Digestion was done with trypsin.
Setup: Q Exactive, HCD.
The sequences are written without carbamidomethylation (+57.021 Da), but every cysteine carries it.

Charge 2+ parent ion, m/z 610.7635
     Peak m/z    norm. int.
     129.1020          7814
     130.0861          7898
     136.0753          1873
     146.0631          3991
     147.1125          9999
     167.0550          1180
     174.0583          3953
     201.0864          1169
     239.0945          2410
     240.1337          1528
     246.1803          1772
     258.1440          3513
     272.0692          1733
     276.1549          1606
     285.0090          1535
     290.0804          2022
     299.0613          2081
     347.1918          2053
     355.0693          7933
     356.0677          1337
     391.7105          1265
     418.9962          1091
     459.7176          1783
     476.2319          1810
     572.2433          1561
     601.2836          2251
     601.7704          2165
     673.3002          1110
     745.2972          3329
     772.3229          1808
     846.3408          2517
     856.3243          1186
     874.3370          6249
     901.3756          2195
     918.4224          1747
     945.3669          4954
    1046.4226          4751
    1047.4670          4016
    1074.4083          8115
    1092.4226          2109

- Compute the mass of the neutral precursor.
  Result 1219.512 Da; calc: (m/z − 1.00728) × 2.

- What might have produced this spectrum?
  [+42.0106]-MEGNRDEAEK - near certain

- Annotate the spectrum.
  [(147.1125, "y(1)"), (1074.4083, "b(9)"), (130.0861, "y(1)-NH3"), (129.1020, "y(1)-H2O"), (874.3370, "b(7)"), (945.3669, "b(8)"), (1046.4226, "a(9)"), (1047.4670, "y(9)"), (146.0631, "a(1)"), (174.0583, "b(1)"), (258.1440, "y(2)-H2O"), (745.2972, "b(6)"), (846.3408, "a(7)"), (347.1918, "y(3)"), (476.2319, "y(4)"), (459.7176, "y(8)^2"), (918.4224, "y(8)"), (276.1549, "y(2)"), (856.3243, "b(7)-H2O"), (201.0864, "int. EA")]

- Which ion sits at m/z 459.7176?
  m/z 459.7176: y(8)^2, the last 8 residues (GNRDEAEK), charge 2+.

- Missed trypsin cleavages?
  Yes; the enzyme missed 1, after R5.

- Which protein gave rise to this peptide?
  DnaJ homolog subfamily B member 14 (DNAJB14, Q8TBM8), residues 1 to 10.